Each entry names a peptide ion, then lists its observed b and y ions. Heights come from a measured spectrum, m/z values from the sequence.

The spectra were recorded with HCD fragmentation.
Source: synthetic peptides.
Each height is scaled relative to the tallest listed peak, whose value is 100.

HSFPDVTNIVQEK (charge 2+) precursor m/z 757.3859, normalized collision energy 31
147.113; 9 <y1>
225.098; 100 <b2>
276.155; 14 <y2>
342.161; 12 <b6^2>
372.167; 39 <b3>
392.685; 2 <b7^2>
404.214; 18 <y3>
449.706; 2 <b8^2>
503.282; 26 <y4>
506.248; 6 <b9^2>
555.783; 2 <b10^2>
571.806; 12 <y10^2>
584.246; 10 <b5>
616.366; 7 <y5>
645.340; 7 <y11^2>
683.315; 10 <b6>
684.333; 1 <b12^2>
730.409; 10 <y6>
784.362; 3 <b7>
831.457; 15 <y7>
898.405; 22 <b8>
930.525; 13 <y8>
1011.489; 19 <b9>
1045.552; 8 <y9>
1110.558; 15 <b10>
1142.605; 87 <y10>
1238.616; 6 <b11>
1289.674; 42 <y11>
1367.659; 3 <b12>
1376.706; 24 <y12>

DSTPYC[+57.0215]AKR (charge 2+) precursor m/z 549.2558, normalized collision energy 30
175.119; 8 <y1>
203.066; 7 <b2>
303.214; 2 <y2>
304.114; 2 <b3>
349.176; 3 <y5^2>
374.251; 4 <y3>
397.703; 97 <y6^2>
448.226; 26 <y7^2>
491.742; 7 <y8^2>
534.282; 15 <y4>
697.345; 13 <y5>
794.398; 100 <y6>
895.445; 6 <y7>

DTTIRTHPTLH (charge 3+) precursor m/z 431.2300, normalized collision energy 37
156.077; 100 <y1>
217.082; 5 <b2>
234.134; 15 <y4^2>
269.161; 19 <y2>
370.208; 9 <y3>
413.214; 1 <b7^2>
431.238; 1 <y7^2>
467.261; 13 <y4>
487.780; 2 <y8^2>
512.265; 1 <b9^2>
538.304; 2 <y9^2>
587.315; 3 <b5>
688.362; 3 <b6>
825.421; 5 <b7>

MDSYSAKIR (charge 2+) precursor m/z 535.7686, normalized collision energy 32
175.119; 30 <y1>
247.075; 55 <b2>
287.687; 7 <y5^2>
288.203; 10 <y2>
334.107; 29 <b3>
369.219; 12 <y6^2>
412.735; 59 <y7^2>
416.298; 15 <y3>
470.248; 37 <y8^2>
487.335; 30 <y4>
574.367; 100 <y5>
737.430; 40 <y6>
824.462; 87 <y7>
896.418; 2 <b8>
939.489; 64 <y8>

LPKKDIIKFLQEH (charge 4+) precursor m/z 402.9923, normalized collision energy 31
156.077; 46 <y1>
211.144; 4 <b2>
285.119; 15 <y2>
339.239; 3 <b3>
348.226; 11 <b6^2>
401.216; 18 <y6^2>
413.178; 9 <y3>
466.942; 6 <y11^3>
499.293; 100 <y12^3>
514.300; 9 <y8^2>
526.262; 27 <y4>
571.814; 5 <y9^2>
582.361; 17 <b5>
635.861; 24 <y10^2>
673.330; 38 <y5>
695.445; 21 <b6>
699.909; 21 <y11^2>
801.425; 20 <y6>

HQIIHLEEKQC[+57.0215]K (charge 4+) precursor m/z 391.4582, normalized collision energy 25
147.113; 13 <y1>
218.105; 7 <y3^2>
266.125; 37 <b2>
282.152; 12 <y4^2>
307.143; 27 <y2>
312.160; 2 <y7^3>
315.180; 81 <b5^2>
346.673; 33 <y5^2>
357.847; 37 <y8^3>
371.722; 24 <b6^2>
376.877; 2 <b9^3>
379.209; 84 <b3>
395.541; 5 <y9^3>
411.195; 15 <y6^2>
419.563; 9 <b10^3>
433.236; 9 <y10^3>
435.202; 30 <y3>
436.243; 68 <b7^2>
467.737; 87 <y7^2>
472.907; 14 <b11^3>
475.922; 5 <y11^3>
492.293; 71 <b4>
500.764; 41 <b8^2>
536.266; 100 <y8^2>
563.297; 10 <y4>
564.812; 13 <b9^2>
592.808; 10 <y9^2>
628.841; 1 <b10^2>
629.352; 26 <b5>
692.340; 17 <y5>
742.436; 2 <b6>
821.382; 15 <y6>
871.478; 1 <b7>
934.466; 7 <y7>

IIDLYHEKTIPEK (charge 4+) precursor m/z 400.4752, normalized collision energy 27
147.113; 14 <y1>
187.108; 11 <y3^2>
227.175; 8 <b2>
276.155; 7 <y2>
342.202; 5 <b3>
373.208; 74 <y3>
419.899; 5 <y10^3>
458.242; 22 <y11^3>
486.292; 5 <y4>
491.272; 30 <y8^2>
495.936; 11 <y12^3>
557.301; 3 <b9^2>
572.803; 53 <y9^2>
587.340; 6 <y5>
629.346; 35 <y10^2>
686.859; 100 <y11^2>
715.435; 5 <y6>
844.477; 9 <y7>
981.536; 4 <y8>

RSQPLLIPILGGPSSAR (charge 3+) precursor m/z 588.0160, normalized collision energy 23
259.140; 4 <y5^2>
287.651; 2 <y6^2>
291.672; 6 <b5^2>
348.214; 15 <b6^2>
372.199; 2 <b3>
372.704; 7 <y8^2>
404.756; 15 <b7^2>
453.282; 27 <b8^2>
477.772; 100 <y10^2>
509.824; 12 <b9^2>
517.273; 11 <y5>
534.314; 5 <y11^2>
566.366; 8 <b10^2>
574.294; 19 <y6>
582.336; 7 <b5>
594.877; 6 <b11^2>
623.388; 2 <b12^2>
631.316; 72 <y7>
695.420; 39 <b6>
744.400; 27 <y8>
808.504; 87 <b7>
857.484; 5 <y9>
954.537; 38 <y10>
1018.641; 19 <b9>

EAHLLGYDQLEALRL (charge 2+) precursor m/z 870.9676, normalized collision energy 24
288.203; 15 <y2>
338.146; 70 <b3>
401.287; 6 <y3>
451.230; 76 <b4>
472.324; 16 <y4>
564.314; 75 <b5>
601.367; 9 <y5>
621.336; 18 <b6>
702.398; 2 <y12^2>
714.451; 5 <y6>
770.928; 90 <y13^2>
784.399; 12 <b7>
805.420; 25 <b14^2>
806.446; 13 <y14^2>
842.509; 18 <y7>
899.426; 9 <b8>
957.536; 18 <y8>
1027.484; 3 <b9>
1120.600; 17 <y9>
1140.568; 6 <b10>
1177.621; 100 <y10>
1269.611; 7 <b11>
1290.705; 70 <y11>
1340.648; 3 <b12>
1403.789; 26 <y12>
1453.732; 5 <b13>

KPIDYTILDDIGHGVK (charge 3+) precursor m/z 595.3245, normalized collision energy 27
147.113; 12 <y1>
226.155; 3 <b2>
246.181; 2 <y2>
249.145; 2 <y5^2>
303.203; 10 <y3>
305.687; 14 <y6^2>
339.239; 4 <b3>
359.692; 5 <b6^2>
363.201; 10 <y7^2>
416.234; 3 <b7^2>
420.714; 15 <y8^2>
440.262; 7 <y4>
454.266; 4 <b4>
472.776; 3 <b8^2>
477.256; 41 <y9^2>
497.283; 45 <y5>
530.290; 2 <b9^2>
533.798; 6 <y10^2>
584.322; 3 <y11^2>
587.803; 5 <b10^2>
610.367; 22 <y6>
617.329; 12 <b5>
665.854; 2 <y12^2>
718.377; 69 <b6>
723.367; 6 <y13^2>
725.394; 30 <y7>
741.385; 3 <b13^2>
769.896; 7 <b14^2>
779.909; 7 <y14^2>
819.430; 13 <b15^2>
828.436; 42 <y15^2>
831.461; 86 <b7>
840.421; 100 <y8>
944.545; 7 <b8>
953.505; 55 <y9>
1059.572; 5 <b9>
1066.589; 7 <y10>
1167.637; 2 <y11>
1174.599; 14 <b10>
1344.705; 1 <b12>
1445.727; 2 <y13>